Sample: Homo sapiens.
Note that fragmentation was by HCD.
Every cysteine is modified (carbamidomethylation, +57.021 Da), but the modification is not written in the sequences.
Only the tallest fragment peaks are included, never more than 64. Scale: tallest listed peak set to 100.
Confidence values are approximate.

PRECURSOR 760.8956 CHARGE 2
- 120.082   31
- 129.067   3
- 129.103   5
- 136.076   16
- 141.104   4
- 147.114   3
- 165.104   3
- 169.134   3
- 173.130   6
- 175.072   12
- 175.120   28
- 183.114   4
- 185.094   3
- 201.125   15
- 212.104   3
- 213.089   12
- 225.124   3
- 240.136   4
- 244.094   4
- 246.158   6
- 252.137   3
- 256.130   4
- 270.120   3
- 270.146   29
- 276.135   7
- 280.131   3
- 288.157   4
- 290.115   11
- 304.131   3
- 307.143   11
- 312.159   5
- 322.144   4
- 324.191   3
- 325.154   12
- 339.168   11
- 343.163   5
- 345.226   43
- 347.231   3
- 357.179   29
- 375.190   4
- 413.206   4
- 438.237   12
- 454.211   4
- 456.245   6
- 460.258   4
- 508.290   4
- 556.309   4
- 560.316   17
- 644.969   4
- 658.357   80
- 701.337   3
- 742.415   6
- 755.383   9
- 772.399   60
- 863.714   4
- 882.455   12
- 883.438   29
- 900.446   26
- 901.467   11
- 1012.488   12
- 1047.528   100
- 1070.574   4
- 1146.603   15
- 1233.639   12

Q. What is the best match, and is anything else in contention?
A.
#1 SSLSVFQNPTDVAR | 99%

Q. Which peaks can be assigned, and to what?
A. 175.120 -> y1, 246.158 -> y2, 345.226 -> y3, 460.258 -> y4, 658.357 -> y6, 772.399 -> y7, 1047.528 -> y9, 1146.603 -> y10, 1233.639 -> y11, 175.072 -> b2, 288.157 -> b3, 375.190 -> b4, 882.455 -> y8-H2O, 883.438 -> y8-NH3, 270.146 -> b3-H2O, 357.179 -> b4-H2O, 456.245 -> b5-H2O, 173.130 -> SL-CO internal, 183.114 -> SL-H2O internal, 201.125 -> SL internal, 212.104 -> NP internal, 276.135 -> FQ internal, 413.206 -> PTDV internal, 120.082 -> imm. F

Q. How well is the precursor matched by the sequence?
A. The error is +8.9 ppm, given a calculated m/z of 760.8888.

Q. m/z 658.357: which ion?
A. At m/z 658.357: y6, corresponding to the last 6 residues (PTDVAR), charge 1+.

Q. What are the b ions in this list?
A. b2, b3 and b4.